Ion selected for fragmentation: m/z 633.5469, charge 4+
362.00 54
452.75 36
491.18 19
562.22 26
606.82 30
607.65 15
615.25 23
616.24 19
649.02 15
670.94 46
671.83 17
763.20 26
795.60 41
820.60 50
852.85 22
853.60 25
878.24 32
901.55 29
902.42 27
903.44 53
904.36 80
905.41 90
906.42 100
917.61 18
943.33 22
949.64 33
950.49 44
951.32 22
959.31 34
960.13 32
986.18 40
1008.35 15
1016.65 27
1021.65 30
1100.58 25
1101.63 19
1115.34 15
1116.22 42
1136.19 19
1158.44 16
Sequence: IDGSTAHEDRIQAIDDYNAPDSK
How sure: 0.99
Chemical formula: C105H163N31O42 | Calculated monoisotopic mass: 2530.1572 Da | Error: +0.5 ppm | Intensity explained: 37% | Backbone bonds with an ion: 13 of 22 | Protein match: ISWI chromatin-remodeling complex ATPase ISW1 (ISW1, P38144) | Residues: 548-570 | Taxon: Saccharomyces cerevisiae | Stretches of unproven order: I1-T5, R10-I11, A13-I14, A19-P20, D21-K23
Fragment annotation:
c5: 491.18
c6: 562.22
c11(2+): 606.82
z6: 615.25
c12(2+): 670.94
z14(2+): 795.60
c15(2+): 820.60
z15(2+): 852.85
c16(2+): 878.24
z16(2+): 917.61
c9: 943.33
c17(2+): 959.31
z17(2+): 986.18
z9: 1008.35
c18(2+): 1016.65
z18(2+): 1021.65
c20(2+): 1100.58

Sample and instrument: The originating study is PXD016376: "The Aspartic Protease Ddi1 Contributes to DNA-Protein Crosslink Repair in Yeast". organism=Saccharomyces cerevisiae. The digestion used trypsin. How were the spectra acquired? On Orbitrap Fusion, using EThcD. Fragments were measured at unit resolution, so match them within 0.5 m/z.